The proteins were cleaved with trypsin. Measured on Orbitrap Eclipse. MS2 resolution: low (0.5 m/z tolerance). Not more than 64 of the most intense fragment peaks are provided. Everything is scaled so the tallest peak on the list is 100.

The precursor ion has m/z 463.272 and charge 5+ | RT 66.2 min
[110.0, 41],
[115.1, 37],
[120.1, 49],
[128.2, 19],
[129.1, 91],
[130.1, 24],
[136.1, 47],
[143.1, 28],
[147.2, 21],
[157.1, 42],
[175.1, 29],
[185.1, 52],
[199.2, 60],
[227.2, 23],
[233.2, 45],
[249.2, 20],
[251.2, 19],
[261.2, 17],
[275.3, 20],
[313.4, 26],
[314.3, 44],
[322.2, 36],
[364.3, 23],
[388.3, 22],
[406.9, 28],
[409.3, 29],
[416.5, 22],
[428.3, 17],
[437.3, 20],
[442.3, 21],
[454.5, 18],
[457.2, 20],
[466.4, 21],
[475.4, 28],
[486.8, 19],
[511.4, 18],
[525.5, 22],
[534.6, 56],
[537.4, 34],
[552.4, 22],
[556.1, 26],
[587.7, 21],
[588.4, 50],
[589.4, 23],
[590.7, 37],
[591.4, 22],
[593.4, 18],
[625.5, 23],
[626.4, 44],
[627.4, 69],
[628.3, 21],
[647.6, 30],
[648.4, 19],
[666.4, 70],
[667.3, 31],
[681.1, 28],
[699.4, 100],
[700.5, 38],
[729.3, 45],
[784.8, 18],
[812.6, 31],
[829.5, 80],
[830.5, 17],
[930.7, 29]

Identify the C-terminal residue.
Lysine, written K.

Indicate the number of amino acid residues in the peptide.
20 residues long.

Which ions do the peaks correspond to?
147.2: y1 | 275.3: y2 | 388.3: y3 | 475.4: y4 | 588.4: y5 | 409.3: y7 2+ | 930.7: y8 | 534.6: y9 2+ | 590.7: y10 2+ | 647.6: y11 2+ | 729.3: y12 2+ | 143.1: b2 | 627.4: b6 | 314.3: b6 2+ | 129.1: y1-H2O | 115.1: a2 | 110.0: H immonium | 136.1: Y immonium | 589.4: y5 isotope | 628.3: b6 isotope

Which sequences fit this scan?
{"AALKENTQYILHLTQLSLKK": "99%"}

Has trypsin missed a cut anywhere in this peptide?
Cleavage did not occur after K4 and K19; the total is 2.